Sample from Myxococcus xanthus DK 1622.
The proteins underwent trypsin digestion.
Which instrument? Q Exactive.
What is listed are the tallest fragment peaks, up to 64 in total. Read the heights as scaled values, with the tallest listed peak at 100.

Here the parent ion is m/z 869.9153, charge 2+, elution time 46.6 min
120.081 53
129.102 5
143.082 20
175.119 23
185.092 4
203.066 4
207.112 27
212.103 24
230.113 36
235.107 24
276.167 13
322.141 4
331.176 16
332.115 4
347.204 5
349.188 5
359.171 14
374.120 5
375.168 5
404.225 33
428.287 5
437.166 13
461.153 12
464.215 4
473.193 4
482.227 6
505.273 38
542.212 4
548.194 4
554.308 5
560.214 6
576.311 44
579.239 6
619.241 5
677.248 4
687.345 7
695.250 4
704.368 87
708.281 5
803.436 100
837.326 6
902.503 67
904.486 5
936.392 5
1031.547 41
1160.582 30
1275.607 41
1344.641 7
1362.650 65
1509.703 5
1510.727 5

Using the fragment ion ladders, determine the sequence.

The precursor has m/z 869.9153 and charge 2+, which gives a neutral mass of 1737.816 Da.

y series, read from the C-terminus, starting from water plus a proton (19.018):
y1 175.119: +156.101 = R
y2 276.167: +101.048 = T
y3 347.204: +71.037 = A
y4 404.225: +57.021 = G
y5 505.273: +101.048 = T
y6 576.311: +71.038 = A
y7 704.368: +128.057 = Q
y8 803.436: +99.068 = V
y9 902.503: +99.067 = V
y10 1031.547: +129.044 = E
y11 1160.582: +129.035 = E
y12 1275.607: +115.025 = D
y13 1362.650: +87.043 = S
y14 1509.703: +147.053 = F
From the last y ion to the intact peptide (MH+): 229.12 = possibly Q + T (order not shown)

The b series goes from the N-terminus, and its starting value is a proton (1.007):
b2 143.082: +142.075 = maybe A + A
b3 230.113: +87.031 = S
b5 464.215: +234.102 = possibly A + Y, or F + S, or H + P (order not shown)
b6 579.239: +115.024 = D
b7 708.281: +129.042 = E
b8 837.326: +129.045 = E
b9 936.392: +99.066 = V

That gives {142.075}SFSDEEVVQATGATR; these steps do not settle the rest.

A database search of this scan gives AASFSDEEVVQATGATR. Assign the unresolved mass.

- AA: calculated 142.074, observed 142.075
Peptide mass: 1737.817 Da (calculated).

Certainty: 99%
Explained peaks:
175.119 → y1
276.167 → y2
347.204 → y3
404.225 → y4
505.273 → y5
576.311 → y6
704.368 → y7
803.436 → y8
902.503 → y9
1031.547 → y10
1160.582 → y11
1275.607 → y12
1362.650 → y13
1509.703 → y14
143.082 → b2
230.113 → b3
464.215 → b5
579.239 → b6
708.281 → b7
837.326 → b8
936.392 → b9
687.345 → y7-NH3
1344.641 → y13-H2O
212.103 → b3-H2O
359.171 → b4-H2O
203.066 → SD internal
207.112 → SF-CO internal
235.107 → SF internal
322.141 → SFS internal
374.120 → DEE internal
437.166 → SFSD internal
461.153 → SDEE internal
120.081 → F immonium